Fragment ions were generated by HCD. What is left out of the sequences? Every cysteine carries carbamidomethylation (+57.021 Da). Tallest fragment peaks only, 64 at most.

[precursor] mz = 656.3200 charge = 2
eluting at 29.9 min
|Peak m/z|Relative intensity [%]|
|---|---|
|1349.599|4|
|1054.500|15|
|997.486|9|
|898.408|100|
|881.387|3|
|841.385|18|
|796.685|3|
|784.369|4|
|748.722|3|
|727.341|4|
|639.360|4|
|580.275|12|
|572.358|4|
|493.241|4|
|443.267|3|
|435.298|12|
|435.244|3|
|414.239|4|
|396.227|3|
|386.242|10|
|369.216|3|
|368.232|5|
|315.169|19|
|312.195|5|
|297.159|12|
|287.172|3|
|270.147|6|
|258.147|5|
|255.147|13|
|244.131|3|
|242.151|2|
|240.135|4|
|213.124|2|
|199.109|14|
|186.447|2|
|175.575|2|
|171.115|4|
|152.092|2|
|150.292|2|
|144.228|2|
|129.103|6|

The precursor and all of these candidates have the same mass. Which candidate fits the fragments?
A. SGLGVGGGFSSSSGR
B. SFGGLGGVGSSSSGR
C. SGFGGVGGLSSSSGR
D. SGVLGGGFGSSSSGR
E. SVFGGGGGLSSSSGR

It's A: SGLGVGGGFSSSSGR.

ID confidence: 99%
Ion assignments:
- y5, 493.241
- y6, 580.275
- y7, 727.341
- y8, 784.369
- y9, 841.385
- y10, 898.408
- y11, 997.486
- y12, 1054.500
- b3, 258.147
- b4, 315.169
- b5, 414.239
- y10-NH3, 881.387
- b3-H2O, 240.135
- b4-H2O, 297.159
- b5-H2O, 396.227
- a4, 287.172
- a5, 386.242
- internal GL, 171.115